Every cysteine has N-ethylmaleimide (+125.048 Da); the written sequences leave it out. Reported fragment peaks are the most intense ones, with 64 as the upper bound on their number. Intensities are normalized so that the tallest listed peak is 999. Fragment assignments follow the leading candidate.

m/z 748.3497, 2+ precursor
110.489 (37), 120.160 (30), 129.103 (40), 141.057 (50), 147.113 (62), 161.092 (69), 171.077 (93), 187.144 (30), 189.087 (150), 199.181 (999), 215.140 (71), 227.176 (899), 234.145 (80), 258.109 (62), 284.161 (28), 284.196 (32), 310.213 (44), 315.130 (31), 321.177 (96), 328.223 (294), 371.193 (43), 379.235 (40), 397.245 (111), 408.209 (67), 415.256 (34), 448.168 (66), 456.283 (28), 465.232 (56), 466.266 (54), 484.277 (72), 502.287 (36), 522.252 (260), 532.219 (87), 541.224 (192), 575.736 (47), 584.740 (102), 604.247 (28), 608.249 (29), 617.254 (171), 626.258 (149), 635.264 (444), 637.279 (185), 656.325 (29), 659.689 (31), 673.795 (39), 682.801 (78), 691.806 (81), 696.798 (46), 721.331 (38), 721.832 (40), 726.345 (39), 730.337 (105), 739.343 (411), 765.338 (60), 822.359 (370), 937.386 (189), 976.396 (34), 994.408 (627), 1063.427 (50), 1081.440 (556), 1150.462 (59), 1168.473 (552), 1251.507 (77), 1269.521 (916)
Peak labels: y1 (147.113), y2 (234.145), y3 (321.177), y4 (408.209), y5 (465.232), y6 (522.252), y7 (637.279), y8 (765.338), y9 (822.359), y10 (937.386), y11 (994.408), y12 (1081.440), y12(2+) (541.224), y13 (1168.473), y13(2+) (584.740), y14 (1269.521), y14(2+) (635.264), y15(2+) (691.806), b2 (227.176), b3 (328.223), b4 (415.256), b5 (502.287), y1-H2O (129.103), y11-H2O (976.396), y12-H2O (1063.427), y12-H2O(2+) (532.219), y13-H2O (1150.462), y13-H2O(2+) (575.736), y14-H2O (1251.507), y14-H2O(2+) (626.258), y15-H2O(2+) (682.801), b3-H2O (310.213), b4-H2O (397.245), b5-H2O (484.277), b7-H2O (656.325), a2 (199.181), precursor-H2O(2+) (739.343), TS-CO internal (161.092), TS-H2O internal (171.077), LT-CO internal (187.144), TS internal (189.087), LT internal (215.140)
Best match: LLTSSGDGQDGGSSSK
Posterior probability: 99%
Lower-ranked matches: none
Modified residues: none
Formula: C58H98N18O28
Monoisotopic mass: 1494.6798 Da
Precursor error: +3.4 ppm
Bond coverage: 15 of 15
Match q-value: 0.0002
Species: Drosophila melanogaster
Neutral mass: 1494.685 Da

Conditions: Species sampled: Drosophila melanogaster. Sample details: strain: S2R+; material: cells; silac mix: Hakai knockdown (heavy) vs lacZ control knockdown (light), forward. The proteins had been digested by trypsin. Instrument: Q Exactive Plus, HCD.